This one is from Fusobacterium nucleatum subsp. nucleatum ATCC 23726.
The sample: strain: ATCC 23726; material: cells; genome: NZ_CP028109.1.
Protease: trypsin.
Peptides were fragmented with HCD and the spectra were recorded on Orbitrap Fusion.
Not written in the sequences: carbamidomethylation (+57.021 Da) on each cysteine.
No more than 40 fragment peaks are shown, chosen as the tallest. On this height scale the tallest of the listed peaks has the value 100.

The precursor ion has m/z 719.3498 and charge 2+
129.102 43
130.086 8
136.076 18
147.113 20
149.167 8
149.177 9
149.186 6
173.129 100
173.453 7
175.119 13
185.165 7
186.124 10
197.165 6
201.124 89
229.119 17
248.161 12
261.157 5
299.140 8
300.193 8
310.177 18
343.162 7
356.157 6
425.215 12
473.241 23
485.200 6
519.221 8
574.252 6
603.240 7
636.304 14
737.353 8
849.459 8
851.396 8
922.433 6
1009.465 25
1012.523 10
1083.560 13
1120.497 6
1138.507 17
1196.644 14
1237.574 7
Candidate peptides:
#1 SLVESANTYYYK - 0.99
PTMs: none
Molecular formula: C66H96N14O22
Theoretical neutral mass: 1436.6824 Da
Mass error: +1.9 ppm
Matched intensity: 70%
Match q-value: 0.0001
Protein: Penicillin-binding protein 2 (mrdA, D5RD59)
Residues: 379-390
Organism: Fusobacterium nucleatum
Order taken from the database: S1-L2
Ion assignments: 173.129 a2 | 201.124 b2 | 129.102 y1-H2O | 1009.465 y8 | 473.241 y3 | 147.113 y1 | 136.076 Y immonium | 310.177 y2 | 1138.507 y9 | 229.119 internal VE | 636.304 y4 | 130.086 y1-NH3 | 300.193 b3 | 737.353 y5 | 851.396 y6 | 1237.574 y10 | 922.433 y7 | 1120.497 y9-H2O